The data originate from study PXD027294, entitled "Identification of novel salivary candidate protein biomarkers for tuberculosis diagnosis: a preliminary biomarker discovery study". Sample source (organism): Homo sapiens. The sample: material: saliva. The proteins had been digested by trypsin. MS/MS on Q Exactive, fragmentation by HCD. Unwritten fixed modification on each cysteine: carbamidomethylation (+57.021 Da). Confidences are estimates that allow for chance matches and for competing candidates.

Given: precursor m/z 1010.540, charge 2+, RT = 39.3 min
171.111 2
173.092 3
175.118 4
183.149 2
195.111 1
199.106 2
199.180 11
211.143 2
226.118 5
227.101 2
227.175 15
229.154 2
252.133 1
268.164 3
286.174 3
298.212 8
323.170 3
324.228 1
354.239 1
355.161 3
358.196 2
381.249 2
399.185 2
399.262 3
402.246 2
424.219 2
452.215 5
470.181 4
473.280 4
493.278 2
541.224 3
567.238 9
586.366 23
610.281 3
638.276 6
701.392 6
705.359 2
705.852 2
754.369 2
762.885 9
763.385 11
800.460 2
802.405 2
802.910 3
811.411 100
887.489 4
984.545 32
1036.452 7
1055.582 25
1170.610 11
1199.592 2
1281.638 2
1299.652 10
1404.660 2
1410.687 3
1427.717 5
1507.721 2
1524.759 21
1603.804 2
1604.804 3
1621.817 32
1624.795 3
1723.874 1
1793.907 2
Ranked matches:
1) ILATPPQEDAPSVDIANIR | confident
Modifications: none
Intensity explained: 91%
Bonds covered: 16 of 18
Species: Homo sapiens
Observed mass: 2019.065 Da
Stretches of unproven order: N17-I18
Assignments: y1 +R (175.12), y3 +NI (402.25), y4 +A (473.28), y5 +I (586.37), y6 +D (701.39), y7 +V (800.46), y8 +S (887.49), y9 +P (984.55), y10 +A (1055.58), y11 +D (1170.61), y12 +E (1299.65), y13 +Q (1427.72), y14 +P (1524.76), y14++ (762.89), y15 +P (1621.82), y15++ (811.41), y17 +AT (1793.91), b2 +IL (227.18), b3 +A (298.21), b4 +T (399.26), y12-H2O (1281.64), y13-NH3 (1410.69), y13-H2O++ (705.36), y13-NH3++ (705.85), y14-NH3++ (754.37), y15-H2O (1603.80), y15-H2O++ (802.41), b4-H2O (381.25), a2 (199.18), internal TP-CO (171.11), internal AT (173.09), internal PP (195.11), internal TP (199.11), internal PQ (226.12), internal LAT-H2O (268.16), internal LAT (286.17), internal PPQ (323.17), internal PQE (355.16), internal PSVD (399.19), internal TPPQ (424.22), internal PPQE (452.22), internal PQEDA (541.22), internal PPQED (567.24), internal PPQEDA (638.28), y14++ iso1 (763.39), y15-H2O++ iso1 (802.91), y15-H2O iso1 (1604.80)